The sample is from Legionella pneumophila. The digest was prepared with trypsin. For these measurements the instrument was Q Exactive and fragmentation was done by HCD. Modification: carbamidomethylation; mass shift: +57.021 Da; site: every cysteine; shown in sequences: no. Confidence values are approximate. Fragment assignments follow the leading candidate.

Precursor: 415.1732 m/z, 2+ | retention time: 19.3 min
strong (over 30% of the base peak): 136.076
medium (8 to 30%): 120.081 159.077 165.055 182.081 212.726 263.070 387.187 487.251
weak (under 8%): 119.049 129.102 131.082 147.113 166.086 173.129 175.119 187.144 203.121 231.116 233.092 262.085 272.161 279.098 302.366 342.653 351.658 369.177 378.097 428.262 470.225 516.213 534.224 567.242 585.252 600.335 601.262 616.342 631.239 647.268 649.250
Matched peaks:
182.081,y1
159.077,b2
272.161,b3
387.187,b4
534.224,b5
279.098,y2-NH3
369.177,b4-H2O
470.225,b5-CH4SO
516.213,b5-H2O
631.239,b6-NH3
131.082,a2
262.085,int(M[Oxidation]N)
263.070,int(DM[Oxidation])
136.076,Y immonium
Match: TGLDM[Oxidation]NY
Certainty: 99%
Theoretical neutral mass: 828.3324 Da | Mass error: -0.6 ppm | Bond coverage: 5 of 6 | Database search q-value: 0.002 | Termini: one end was not made by the enzyme